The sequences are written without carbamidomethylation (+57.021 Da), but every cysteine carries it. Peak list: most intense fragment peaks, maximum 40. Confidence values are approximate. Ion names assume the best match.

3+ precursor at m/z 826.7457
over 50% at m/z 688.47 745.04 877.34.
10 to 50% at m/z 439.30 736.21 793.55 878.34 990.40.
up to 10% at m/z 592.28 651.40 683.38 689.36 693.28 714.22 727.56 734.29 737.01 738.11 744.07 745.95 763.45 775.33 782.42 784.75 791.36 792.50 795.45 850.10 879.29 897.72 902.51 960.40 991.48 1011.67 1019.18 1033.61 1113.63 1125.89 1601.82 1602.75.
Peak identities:
m/z 651.40: y(6)
m/z 877.34: y(8)
m/z 439.30: y(8)(2+)
m/z 990.40: y(9)
m/z 592.28: b(5)
m/z 693.28: b(6)
m/z 688.47: b(13)(2+)
m/z 745.04: b(14)(2+)
m/z 1601.82: b(15)
m/z 850.10: b(16)(2+)
m/z 763.45: y(7)-NH3
m/z 714.22: y(13)-NH3(2+)
m/z 792.50: b(15)-H2O(2+)
m/z 878.34: y(8)+i
m/z 991.48: y(9)+i
Call: MAQNFTGGNNINLLIPEGQFGSR (0.60)
Observed mass: 2477.215 Da

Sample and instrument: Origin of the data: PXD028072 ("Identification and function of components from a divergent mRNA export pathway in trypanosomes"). The origin of the sample is Trypanosoma cruzi Dm28c. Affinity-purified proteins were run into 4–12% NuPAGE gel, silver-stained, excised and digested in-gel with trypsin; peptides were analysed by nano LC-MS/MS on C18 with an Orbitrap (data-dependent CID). Sample details: strain: Dm28c; genotype: wild type. The peptides come from proteins digested with trypsin. Analysis was carried out on LTQ Orbitrap XL ETD. Expect fragment mass errors of up to 0.5 m/z.